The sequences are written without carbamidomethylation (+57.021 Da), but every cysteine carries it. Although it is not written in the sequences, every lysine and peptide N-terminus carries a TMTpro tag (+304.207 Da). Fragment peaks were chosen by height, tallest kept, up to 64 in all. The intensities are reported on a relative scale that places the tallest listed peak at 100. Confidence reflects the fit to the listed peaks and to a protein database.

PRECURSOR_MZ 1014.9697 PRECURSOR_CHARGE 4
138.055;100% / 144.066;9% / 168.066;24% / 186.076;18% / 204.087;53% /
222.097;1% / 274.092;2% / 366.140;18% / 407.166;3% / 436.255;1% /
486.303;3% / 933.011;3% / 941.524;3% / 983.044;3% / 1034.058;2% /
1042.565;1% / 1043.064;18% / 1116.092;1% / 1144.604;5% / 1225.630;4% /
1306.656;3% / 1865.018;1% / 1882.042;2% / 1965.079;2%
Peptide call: no peptide assigned
Observed mass: 4055.850 Da

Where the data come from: The biological source of the sample is Homo sapiens. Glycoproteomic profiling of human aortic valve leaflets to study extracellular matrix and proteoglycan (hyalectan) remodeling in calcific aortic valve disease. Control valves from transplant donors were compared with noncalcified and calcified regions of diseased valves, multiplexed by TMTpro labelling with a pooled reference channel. The sample: material: aortic valve leaflet; extract: guanidine HCl extract, glycopeptide enriched (HILIC-Z); multiplexed groups: control valve, noncalcified and calcified regions of diseased valve, pooled reference. For digestion, trypsin was used. Precursors were fragmented using HCD; instrument: Orbitrap Ascend.